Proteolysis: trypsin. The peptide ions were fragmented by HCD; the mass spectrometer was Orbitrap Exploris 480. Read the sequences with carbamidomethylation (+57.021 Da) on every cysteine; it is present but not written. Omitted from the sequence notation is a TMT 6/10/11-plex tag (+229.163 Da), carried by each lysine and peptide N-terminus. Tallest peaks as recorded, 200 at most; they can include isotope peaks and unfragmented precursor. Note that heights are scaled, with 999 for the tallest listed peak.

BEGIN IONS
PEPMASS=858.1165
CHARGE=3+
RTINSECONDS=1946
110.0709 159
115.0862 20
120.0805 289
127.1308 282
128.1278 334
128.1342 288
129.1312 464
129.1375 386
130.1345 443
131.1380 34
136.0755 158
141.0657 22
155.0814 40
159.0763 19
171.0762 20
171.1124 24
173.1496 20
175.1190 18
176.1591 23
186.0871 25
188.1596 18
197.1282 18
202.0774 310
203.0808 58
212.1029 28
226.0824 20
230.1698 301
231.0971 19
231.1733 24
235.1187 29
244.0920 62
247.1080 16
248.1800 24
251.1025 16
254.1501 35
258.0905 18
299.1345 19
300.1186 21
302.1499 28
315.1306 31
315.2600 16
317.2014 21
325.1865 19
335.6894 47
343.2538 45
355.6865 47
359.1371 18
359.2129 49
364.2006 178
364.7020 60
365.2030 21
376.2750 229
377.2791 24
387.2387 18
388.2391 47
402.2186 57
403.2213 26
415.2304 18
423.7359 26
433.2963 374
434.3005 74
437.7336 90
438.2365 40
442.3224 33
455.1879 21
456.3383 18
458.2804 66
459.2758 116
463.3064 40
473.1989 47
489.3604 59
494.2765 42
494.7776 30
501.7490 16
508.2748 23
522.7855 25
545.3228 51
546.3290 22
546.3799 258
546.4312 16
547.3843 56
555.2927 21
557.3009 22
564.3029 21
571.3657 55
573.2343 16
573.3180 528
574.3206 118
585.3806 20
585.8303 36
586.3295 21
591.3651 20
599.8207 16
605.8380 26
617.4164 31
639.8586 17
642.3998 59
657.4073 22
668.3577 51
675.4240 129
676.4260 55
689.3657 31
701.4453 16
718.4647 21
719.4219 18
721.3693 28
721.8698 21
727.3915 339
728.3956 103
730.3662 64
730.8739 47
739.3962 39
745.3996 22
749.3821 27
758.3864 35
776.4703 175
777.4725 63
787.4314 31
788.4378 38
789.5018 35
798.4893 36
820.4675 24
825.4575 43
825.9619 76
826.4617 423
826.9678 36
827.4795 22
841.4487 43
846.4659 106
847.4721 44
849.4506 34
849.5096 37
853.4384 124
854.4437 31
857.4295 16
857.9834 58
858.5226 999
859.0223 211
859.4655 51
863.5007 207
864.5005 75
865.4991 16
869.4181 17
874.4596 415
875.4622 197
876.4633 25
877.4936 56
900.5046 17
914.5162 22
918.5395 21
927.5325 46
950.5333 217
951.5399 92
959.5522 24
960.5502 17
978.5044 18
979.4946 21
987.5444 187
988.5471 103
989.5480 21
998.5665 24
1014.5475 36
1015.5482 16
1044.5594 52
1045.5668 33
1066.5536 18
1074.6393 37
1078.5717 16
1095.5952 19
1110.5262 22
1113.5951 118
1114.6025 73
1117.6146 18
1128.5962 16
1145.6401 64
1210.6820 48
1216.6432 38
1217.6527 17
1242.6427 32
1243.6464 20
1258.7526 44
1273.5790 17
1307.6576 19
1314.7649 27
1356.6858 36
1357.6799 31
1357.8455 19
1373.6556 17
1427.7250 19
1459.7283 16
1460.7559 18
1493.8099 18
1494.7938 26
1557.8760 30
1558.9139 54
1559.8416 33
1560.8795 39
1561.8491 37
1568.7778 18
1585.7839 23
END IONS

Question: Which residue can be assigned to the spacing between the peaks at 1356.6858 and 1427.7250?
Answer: That is a gap of 71.0392, so it matches alanine (A) (residue mass 71.0371).

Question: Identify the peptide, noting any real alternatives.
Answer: {"SAANPGFIGTANEYSSTEIGK": "near certain, 99%"}

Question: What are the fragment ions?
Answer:
  120.08 imm. F
  127.13 reporter
  128.13 reporter
  128.13 reporter
  129.13 reporter
  129.14 reporter
  130.13 reporter
  131.14 reporter
  136.08 imm. Y
  141.07 int(GT-18)
  155.08 int(PG)
  159.08 int(GT)
  171.11 int(IG)
  186.09 int(AN)
  212.10 int(NP)
  226.08 int(NE-18)
  230.17 cleaved tag
  231.10 int(TE)
  231.17 cleaved tag+i
  244.09 int(NE)
  251.10 int(YS)
  302.15 int(PGF)
  315.13 int(ANE)
  317.20 b1
  376.28 y1
  377.28 y1+i
  388.24 b2
  415.23 int(PGFI)
  433.30 y2
  434.30 y2+i
  459.28 b3
  545.32 a4
  546.33 a4+i
  546.38 y3
  547.38 y3+i
  557.30 y8^2
  573.32 b4
  574.32 b4+i
  657.41 y4-18
  675.42 y4
  676.43 y4+i
  727.39 b6
  728.40 b6+i
  776.47 y5
  777.47 y5+i
  846.47 a7
  847.47 a7+i
  863.50 y6
  864.50 y6+i
  865.50 y6+2i
  874.46 b7
  875.46 b7+i
  876.46 b7+2i
  950.53 y7
  951.54 y7+i
  959.55 a8
  960.55 a8+i
  987.54 b8
  988.55 b8+i
  989.55 b8+2i
  1044.56 b9
  1045.57 b9+i
  1095.60 y8-18
  1113.60 y8
  1114.60 y8+i
  1128.60 b10-17
  1216.64 b11
  1217.65 b11+i
  1242.64 y9
  1243.65 y9+i
  1356.69 y10
  1357.68 y10+i
  1427.73 y11
  1459.73 b13
  1585.78 y13
Probable co-eluting peptide: GAYFANPCYVQIHPTCIPVHGTQQSK, 4+, precursor 858.69. Ions: y2 463.31, y3 591.37, b4 668.36, y4 719.42, b5 739.40, y5 820.47, b6 853.44, y6 877.49, y7 1014.55, b8 1110.53, b9 1273.58